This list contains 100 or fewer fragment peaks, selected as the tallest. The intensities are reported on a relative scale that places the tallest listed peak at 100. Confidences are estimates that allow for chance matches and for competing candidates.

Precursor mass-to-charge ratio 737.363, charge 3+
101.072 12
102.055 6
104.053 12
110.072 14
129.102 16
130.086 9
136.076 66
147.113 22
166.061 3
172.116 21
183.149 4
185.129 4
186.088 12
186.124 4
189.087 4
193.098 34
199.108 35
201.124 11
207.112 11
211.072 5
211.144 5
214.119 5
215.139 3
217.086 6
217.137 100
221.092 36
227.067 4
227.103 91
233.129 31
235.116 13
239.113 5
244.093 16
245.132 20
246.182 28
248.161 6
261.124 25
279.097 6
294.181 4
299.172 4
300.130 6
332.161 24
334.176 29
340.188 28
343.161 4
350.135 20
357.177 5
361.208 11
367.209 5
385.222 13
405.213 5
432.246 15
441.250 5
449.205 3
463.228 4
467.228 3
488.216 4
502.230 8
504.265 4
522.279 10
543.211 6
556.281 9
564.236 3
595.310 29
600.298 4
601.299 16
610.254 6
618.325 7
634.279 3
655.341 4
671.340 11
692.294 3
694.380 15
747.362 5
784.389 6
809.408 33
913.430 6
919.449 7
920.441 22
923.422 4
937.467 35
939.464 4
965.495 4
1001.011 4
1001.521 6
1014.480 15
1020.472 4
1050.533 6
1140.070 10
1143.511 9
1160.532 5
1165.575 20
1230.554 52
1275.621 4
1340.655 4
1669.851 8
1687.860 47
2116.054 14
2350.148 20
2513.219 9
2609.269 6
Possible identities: {"GYLANVNGQQDIQDVYADVK": "near certain, 99%"}
Calculated mass: 2209.0651 Da | Intensity explained: 38% | Organism: Bacillus subtilis | Measured neutral mass: 2209.067 Da
Assignments: 147.113 -> y1, 246.182 -> y2, 361.208 -> y3, 432.246 -> y4, 595.310 -> y5, 694.380 -> y6, 809.408 -> y7, 937.467 -> y8, 1165.575 -> y10, 221.092 -> b2, 334.176 -> b3, 405.213 -> b4, 618.325 -> b6, 1160.532 -> b11, 129.102 -> y1-H2O, 130.086 -> y1-NH3, 919.449 -> y8-H2O, 920.441 -> y8-NH3, 1275.621 -> y11-H2O, 502.230 -> b5-NH3, 601.299 -> b6-NH3, 1143.511 -> b11-NH3, 193.098 -> a2, 299.172 -> internal LAN, 300.130 -> internal NGQ, 343.161 -> internal QDV, 350.135 -> internal YAD, 357.177 -> internal QDI, 449.205 -> internal DVYA, 101.072 -> Q immonium, 136.076 -> Y immonium

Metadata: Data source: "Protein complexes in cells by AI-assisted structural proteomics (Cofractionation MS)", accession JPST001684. The sample was sourced from Bacillus subtilis subsp. subtilis str. 168. The peptides result from digestion with trypsin. Recorded on Q Exactive.